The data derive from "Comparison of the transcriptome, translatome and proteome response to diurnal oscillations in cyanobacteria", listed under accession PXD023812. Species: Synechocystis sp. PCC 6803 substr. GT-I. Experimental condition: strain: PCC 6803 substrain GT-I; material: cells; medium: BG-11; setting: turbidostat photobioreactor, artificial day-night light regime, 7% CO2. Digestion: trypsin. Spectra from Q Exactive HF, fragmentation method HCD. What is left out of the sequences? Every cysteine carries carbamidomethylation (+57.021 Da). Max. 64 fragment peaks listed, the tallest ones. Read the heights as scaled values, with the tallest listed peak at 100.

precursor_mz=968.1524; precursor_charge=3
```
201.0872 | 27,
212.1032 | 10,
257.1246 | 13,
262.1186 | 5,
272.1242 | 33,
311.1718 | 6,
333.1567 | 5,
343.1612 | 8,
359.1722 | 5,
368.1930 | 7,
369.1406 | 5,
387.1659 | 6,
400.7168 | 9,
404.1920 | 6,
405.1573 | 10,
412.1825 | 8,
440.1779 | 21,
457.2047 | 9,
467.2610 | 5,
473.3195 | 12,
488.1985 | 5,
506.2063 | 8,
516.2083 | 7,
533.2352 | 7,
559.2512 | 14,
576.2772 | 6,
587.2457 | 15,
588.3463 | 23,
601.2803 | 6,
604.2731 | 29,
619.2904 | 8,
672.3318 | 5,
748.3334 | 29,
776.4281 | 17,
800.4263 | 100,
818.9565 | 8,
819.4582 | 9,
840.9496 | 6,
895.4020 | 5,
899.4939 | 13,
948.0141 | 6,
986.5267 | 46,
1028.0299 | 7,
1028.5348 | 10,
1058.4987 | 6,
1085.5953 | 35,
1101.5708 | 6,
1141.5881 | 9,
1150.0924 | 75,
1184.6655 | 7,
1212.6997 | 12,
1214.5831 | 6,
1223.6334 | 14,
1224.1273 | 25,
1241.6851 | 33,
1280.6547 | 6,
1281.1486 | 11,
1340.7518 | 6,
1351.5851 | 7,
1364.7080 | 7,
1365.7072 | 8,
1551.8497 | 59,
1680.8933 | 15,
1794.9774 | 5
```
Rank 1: AEAANFPFCTIEPNVGVVSVPDDRLGK
Certainty: very high, 99%
Calculated mass: 2901.4331 Da
Matched intensity: 86%
Backbone bonds with an ion: 19 of 26
Protein's organism: Synechocystis sp.
What each peak is: y4 473.3195, y5 588.3463, y7 800.4263, y7++ 400.7168, y8 899.4939, y9 986.5267, y10 1085.5953, y11 1184.6655, y12 1241.6851, y13 1340.7518, y15 1551.8497, y15++ 776.4281, y16 1680.8933, y16++ 840.9496, y18++ 948.0141, y19++ 1028.0299, y20++ 1101.5708, y21++ 1150.0924, y22++ 1223.6334, y23++ 1280.6547, b2 201.0872, b3 272.1242, b4 343.1612, b5 457.2047, b6 604.2731, y21-NH3++ 1141.5881, b5-NH3 440.1779, b6-NH3 587.2457, a6 576.2772, internal PN 212.1032, internal AAN 257.1246, internal NF 262.1186, internal PNV 311.1718, internal ANF 333.1567, internal NFP 359.1722, internal PNVG 368.1930, internal AANF 404.1920, internal PFC 405.1573, internal PNVGV 467.2610, internal PFCT 506.2063, internal PFCTI 619.2904, internal PFCTIE 748.3334, y19++ isotope 1028.5348, y22++ isotope 1224.1273, y23++ isotope 1281.1486